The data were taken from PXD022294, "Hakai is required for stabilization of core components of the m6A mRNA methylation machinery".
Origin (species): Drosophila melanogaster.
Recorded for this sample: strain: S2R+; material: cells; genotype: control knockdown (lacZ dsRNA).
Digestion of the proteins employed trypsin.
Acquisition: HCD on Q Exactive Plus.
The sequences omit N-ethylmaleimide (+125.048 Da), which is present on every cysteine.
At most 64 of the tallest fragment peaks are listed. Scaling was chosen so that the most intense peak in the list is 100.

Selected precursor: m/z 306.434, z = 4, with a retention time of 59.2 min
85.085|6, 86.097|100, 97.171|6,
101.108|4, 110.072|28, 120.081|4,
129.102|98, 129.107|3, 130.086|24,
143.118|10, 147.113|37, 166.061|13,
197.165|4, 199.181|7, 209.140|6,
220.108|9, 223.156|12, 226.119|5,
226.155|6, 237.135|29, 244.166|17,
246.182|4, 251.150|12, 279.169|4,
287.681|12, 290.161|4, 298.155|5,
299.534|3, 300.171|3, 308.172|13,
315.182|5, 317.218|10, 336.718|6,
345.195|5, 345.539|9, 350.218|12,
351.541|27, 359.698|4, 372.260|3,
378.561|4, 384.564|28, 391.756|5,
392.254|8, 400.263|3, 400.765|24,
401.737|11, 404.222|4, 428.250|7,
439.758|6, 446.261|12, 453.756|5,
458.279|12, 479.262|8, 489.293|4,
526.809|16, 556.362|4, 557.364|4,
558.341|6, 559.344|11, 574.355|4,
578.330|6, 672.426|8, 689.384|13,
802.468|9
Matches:
- AVHILDKEAVK (99%)
Mods: none; Formula: C55H95N15O16; Theoretical neutral mass: 1221.7081 Da; Matched intensity: 73%; Backbone bonds with an ion: 10 of 10; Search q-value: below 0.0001; Measured neutral mass: 1221.707 Da
Fragment matches:
85.085|6 <none>, 86.097|100 <L/I immonium>, 97.171|6 <none>,
101.108|4 <K immonium>, 110.072|28 <H immonium>, 120.081|4 <none>,
129.102|98 <y1-18>, 129.107|3 <none>, 130.086|24 <y1-17>,
143.118|10 <a2>, 147.113|37 <y1>, 166.061|13 <none>,
197.165|4 <none>, 199.181|7 <none>, 209.140|6 <int. VH-28>,
220.108|9 <none>, 223.156|12 <int. HI-28>, 226.119|5 <none>,
226.155|6 <none>, 237.135|29 <int. VH>, 244.166|17 <none>,
246.182|4 <y2>, 251.150|12 <int. HI>, 279.169|4 <y5-17^2>,
287.681|12 <y5^2>, 290.161|4 <b3-18>, 298.155|5 <none>,
299.534|3 <none>, 300.171|3 <none>, 308.172|13 <b3>,
315.182|5 <none>, 317.218|10 <y3>, 336.718|6 <none>,
345.195|5 <y6^2>, 345.539|9 <none>, 350.218|12 <int. VHI>,
351.541|27 <y9^3>, 359.698|4 <none>, 372.260|3 <none>,
378.561|4 <none>, 384.564|28 <y10^3>, 391.756|5 <none>,
392.254|8 <none>, 400.263|3 <none>, 400.765|24 <none>,
401.737|11 <y7^2>, 404.222|4 <none>, 428.250|7 <y4-18>,
439.758|6 <none>, 446.261|12 <y4>, 453.756|5 <b8^2>,
458.279|12 <y8^2>, 479.262|8 <int. HILD>, 489.293|4 <none>,
526.809|16 <y9^2>, 556.362|4 <none>, 557.364|4 <none>,
558.341|6 <none>, 559.344|11 <none>, 574.355|4 <y5>,
578.330|6 <none>, 672.426|8 <none>, 689.384|13 <y6>,
802.468|9 <y7>